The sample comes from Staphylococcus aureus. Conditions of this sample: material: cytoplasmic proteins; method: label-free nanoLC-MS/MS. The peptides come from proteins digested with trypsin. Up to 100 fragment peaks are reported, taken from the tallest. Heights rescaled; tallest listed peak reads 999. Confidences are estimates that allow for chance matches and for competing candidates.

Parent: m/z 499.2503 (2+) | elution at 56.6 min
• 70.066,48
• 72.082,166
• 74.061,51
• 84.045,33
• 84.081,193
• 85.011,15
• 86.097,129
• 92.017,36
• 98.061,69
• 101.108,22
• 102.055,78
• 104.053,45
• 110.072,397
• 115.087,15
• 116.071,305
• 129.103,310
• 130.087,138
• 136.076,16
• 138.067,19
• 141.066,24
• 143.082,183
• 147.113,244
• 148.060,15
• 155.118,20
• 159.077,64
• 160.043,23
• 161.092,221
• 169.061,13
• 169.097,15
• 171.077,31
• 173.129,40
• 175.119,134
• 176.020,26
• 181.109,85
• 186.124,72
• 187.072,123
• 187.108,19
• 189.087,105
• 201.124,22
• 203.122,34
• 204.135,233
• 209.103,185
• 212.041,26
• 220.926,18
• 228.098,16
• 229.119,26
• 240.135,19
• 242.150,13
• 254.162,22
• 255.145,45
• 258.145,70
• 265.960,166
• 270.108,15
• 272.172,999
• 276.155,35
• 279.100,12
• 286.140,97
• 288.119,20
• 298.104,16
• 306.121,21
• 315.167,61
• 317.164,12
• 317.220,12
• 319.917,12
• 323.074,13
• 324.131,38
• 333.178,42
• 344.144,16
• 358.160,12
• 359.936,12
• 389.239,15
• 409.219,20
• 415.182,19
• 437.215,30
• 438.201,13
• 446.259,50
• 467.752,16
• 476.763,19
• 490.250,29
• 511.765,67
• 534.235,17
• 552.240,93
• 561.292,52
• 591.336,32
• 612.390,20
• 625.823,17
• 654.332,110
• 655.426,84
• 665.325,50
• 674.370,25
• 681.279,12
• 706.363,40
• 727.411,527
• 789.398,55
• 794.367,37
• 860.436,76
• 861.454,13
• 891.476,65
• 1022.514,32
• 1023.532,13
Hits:
1. HADIDLEGK 0.99
Modified residues: none
Elemental formula: C42H68N12O16
Precursor error: -1.6 ppm
Matched intensity: 38%
Backbone bonds with an ion: 8 of 8
Neutral mass: 996.486 Da
Peak assignments: 147.11 = y1, 204.14 = y2, 333.18 = y3, 446.26 = y4, 561.29 = y5, 674.37 = y6, 789.40 = y7, 860.44 = y8, 209.10 = b2, 324.13 = b3, 437.22 = b4, 552.24 = b5, 665.33 = b6, 794.37 = b7, 129.10 = y1-H2O, 130.09 = y1-NH3, 186.12 = y2-H2O, 187.11 = y2-NH3, 315.17 = y3-H2O, 306.12 = b3-H2O, 534.24 = b5-H2O, 181.11 = a2, 409.22 = a4, 490.25 = p-H2O²⁺, 344.14 = int. DID, 358.16 = int. DLE, 415.18 = int. ADID, 84.05 = Imm-E-H2O, 84.08 = Imm-K-NH3, 86.10 = Imm-L/I, 101.11 = Imm-K, 102.06 = Imm-E, 110.07 = Imm-H